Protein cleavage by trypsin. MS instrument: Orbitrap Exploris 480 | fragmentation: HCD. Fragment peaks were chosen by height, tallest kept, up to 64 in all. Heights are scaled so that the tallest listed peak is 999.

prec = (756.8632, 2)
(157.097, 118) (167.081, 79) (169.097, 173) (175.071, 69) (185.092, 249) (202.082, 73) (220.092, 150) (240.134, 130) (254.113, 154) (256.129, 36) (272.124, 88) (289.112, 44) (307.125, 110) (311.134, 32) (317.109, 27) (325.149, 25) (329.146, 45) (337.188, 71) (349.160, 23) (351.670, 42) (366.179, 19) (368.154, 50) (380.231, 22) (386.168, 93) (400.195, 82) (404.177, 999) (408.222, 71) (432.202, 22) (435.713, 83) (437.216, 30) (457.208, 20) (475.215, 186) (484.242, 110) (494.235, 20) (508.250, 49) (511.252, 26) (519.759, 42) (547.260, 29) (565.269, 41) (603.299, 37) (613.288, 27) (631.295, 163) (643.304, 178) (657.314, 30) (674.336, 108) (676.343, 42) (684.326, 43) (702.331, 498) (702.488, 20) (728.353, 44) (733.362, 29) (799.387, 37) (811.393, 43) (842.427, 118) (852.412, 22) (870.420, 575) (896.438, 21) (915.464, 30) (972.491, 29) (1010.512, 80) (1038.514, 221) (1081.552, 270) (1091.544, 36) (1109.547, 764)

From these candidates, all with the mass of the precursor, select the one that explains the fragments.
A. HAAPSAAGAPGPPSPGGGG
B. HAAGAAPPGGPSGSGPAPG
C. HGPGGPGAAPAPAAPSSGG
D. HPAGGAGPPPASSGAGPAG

Choice C, HGPGGPGAAPAPAAPSSGG. Ion matches (b and y): 0 for A, 0 for B, 18 for C and 0 for D.

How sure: 99%
Annotation:
ion	m/z
y5	404.177
b14	1109.547
b11	870.420
b9	702.331
a14	1081.552
internal PS	185.092
b13	1038.514
y6	475.215
y8	643.304
internal AP	169.097
b8	631.295
internal PSS-H2O	254.113
y3	220.092
internal AAP	240.134
internal PS-CO	157.097
a11	842.427
b12 2+	484.242
y4	307.125
a9	674.336
y5-H2O	386.168
internal PSS	272.124
b11 2+	435.713
b10 2+	400.195
a13	1010.512
internal PS-H2O	167.081
y3-H2O	202.082
internal APAP	337.188
internal PAPAA	408.222
internal SS	175.071
internal PSSG	329.146
y4-H2O	289.112
b9-H2O	684.326
y10	811.393
b13 2+	519.759
b9 2+	351.670
b10	799.387
a8	603.299
internal APS	256.129
b14-H2O	1091.544
internal PGGPGA	437.216
b8-H2O	613.288
internal PAAPSS	511.252
b4	349.160
b11-H2O	852.412
y6-H2O	457.208
internal PGGPG	366.179